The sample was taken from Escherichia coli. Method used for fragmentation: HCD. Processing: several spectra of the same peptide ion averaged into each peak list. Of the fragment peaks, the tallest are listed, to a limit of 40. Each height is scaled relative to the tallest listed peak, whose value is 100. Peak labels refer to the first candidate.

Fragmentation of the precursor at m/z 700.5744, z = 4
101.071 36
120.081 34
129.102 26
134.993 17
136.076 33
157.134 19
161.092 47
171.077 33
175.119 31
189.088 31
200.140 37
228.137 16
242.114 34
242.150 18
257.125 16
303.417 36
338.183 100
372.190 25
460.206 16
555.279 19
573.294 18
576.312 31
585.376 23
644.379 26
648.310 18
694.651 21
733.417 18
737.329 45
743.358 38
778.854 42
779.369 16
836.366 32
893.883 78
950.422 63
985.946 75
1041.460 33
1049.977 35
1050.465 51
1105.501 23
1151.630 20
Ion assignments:
imm(Q): 101.071
imm(F): 120.081
imm(Y): 136.076
a2: 161.092
b2-18: 171.077
y1: 175.119
b2: 189.088
b3-18: 242.114
internal LQ: 242.150
internal QQ: 257.125
y2: 338.183
b5: 460.206
b6: 573.294
y9^2+: 648.310
y11^2+: 778.854
y11^2+ iso1: 779.369
y12^2+: 836.366
y13^2+: 893.883
y14^2+: 950.422
y15^2+: 985.946
y16-17^2+: 1041.460
y16^2+: 1049.977
y16^2+ iso1: 1050.465
y17-17^2+: 1105.501
Proposed peptide: TSAEALQQAIDDNFWHAEYRDYR
P(correct): 99%
Other possibilities: -
Chemical formula: C123H175N35O41
Bond coverage: 12 of 22
Residues the ladder does not order: T1-S2, A3-A5, N13-F14, W15-D21